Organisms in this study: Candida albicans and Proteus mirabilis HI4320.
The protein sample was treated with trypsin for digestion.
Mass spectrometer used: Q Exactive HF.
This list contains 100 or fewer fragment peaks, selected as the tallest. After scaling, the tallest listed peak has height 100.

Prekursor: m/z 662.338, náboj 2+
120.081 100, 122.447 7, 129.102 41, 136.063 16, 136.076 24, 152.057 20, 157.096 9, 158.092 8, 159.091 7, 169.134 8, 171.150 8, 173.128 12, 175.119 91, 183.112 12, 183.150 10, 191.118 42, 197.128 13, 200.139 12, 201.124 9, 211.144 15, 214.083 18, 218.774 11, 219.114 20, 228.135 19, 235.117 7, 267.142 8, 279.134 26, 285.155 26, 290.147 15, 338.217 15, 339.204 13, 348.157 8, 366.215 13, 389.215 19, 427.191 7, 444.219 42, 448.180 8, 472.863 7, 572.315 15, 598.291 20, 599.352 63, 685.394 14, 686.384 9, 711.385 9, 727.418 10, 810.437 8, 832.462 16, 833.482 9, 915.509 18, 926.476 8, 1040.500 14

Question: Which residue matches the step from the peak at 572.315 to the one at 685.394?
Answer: It works out to 113.079, which fits leucine or isoleucine (L/I) (residue mass 113.084).

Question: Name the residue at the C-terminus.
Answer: Arginine, R.

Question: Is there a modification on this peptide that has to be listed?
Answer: Yes, namely oxidation on M5.

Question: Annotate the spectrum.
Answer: 175.119 (y(1)+ +R), 290.147 (y(2)+ +D), 444.219 (y(4)+ +PG), 572.315 (y(5)+ +K), 685.394 (y(6)+ +L), 832.462 (y(7)+ +F), 158.092 (y(1)-NH3+), 427.191 (y(4)-NH3+), 915.509 (y(8)-CH4SO+), 214.083 (b(3)-H2O+), 348.157 (internal SLM[Oxidation]), 120.081 (immonium F)

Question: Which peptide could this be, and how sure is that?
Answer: GSSLM[Oxidation]FLKPGDR
Assignment confidence: 99%
Alternative assignments: none

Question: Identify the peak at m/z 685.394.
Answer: m/z 685.394 is assigned as y(6)+, that is, the last 6 residues (LKPGDR), charge 1+.

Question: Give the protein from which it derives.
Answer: serine-type D-Ala-D-Ala carboxypeptidase (dacC, B4ET08, Proteus mirabilis), residues 107 to 118.

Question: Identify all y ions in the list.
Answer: y1, y2, y4, y5, y6 and y7.